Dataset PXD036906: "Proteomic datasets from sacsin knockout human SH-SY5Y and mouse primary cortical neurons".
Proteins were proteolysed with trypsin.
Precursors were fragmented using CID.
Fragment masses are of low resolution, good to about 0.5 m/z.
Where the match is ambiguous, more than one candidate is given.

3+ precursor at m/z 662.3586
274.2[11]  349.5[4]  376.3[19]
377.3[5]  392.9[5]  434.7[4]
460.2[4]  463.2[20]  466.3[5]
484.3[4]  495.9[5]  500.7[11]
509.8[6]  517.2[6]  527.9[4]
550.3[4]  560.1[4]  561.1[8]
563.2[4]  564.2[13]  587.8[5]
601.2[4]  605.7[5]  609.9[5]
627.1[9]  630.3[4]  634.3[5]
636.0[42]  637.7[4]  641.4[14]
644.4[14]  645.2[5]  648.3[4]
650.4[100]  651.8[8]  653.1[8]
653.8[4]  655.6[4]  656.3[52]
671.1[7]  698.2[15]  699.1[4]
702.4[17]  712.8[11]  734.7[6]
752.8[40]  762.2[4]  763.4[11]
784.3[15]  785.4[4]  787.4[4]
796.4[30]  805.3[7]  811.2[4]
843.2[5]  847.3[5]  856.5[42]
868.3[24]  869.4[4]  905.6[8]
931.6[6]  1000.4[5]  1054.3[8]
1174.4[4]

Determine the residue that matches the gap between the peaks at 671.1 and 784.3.
Taking the difference yields 113.2, in agreement with leucine or isoleucine (L/I), residue mass 113.1.

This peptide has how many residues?
17 amino acid residues.

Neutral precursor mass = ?
It comes to 1984.054 Da, via (m/z − 1.00728) × 3.

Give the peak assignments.
- 274.2: y2
- 434.7: y8++
- 460.2: y4
- 500.7: b8-H2O++
- 509.8: b8++
- 517.2: b3
- 561.1: y5
- 587.8: b10++
- 601.2: y11++
- 644.4: b11++
- 653.1: b5-H2O
- 656.3: precursor-H2O+++
- 671.1: b5
- 698.2: y6
- 699.1: y6 13C
- 712.8: b12++
- 734.7: y14++
- 763.4: b13++
- 784.3: b6
- 785.4: b6 13C
- 856.5: b15++
- 868.3: y8
- 869.4: y8 13C
- 905.6: b16++
- 1000.4: b8-H2O
- 1054.3: y10

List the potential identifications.
[TMT6plex]-ASEPGLFSVGLHTGEVR (prob. 99%)

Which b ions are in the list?
b3, b5, b6, b8, b10, b11, b12, b13, b15 and b16.

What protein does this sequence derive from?
Protocadherin gamma-A4 (Pcdhga4, Q91XY4), residues 610 to 626; number of other genes with the same peptide: 6.

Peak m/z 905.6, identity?
Assignment for m/z 905.6: b16++, i.e. the first 16 residues (ASEPGLFSVGLHTGEV), charge 2+.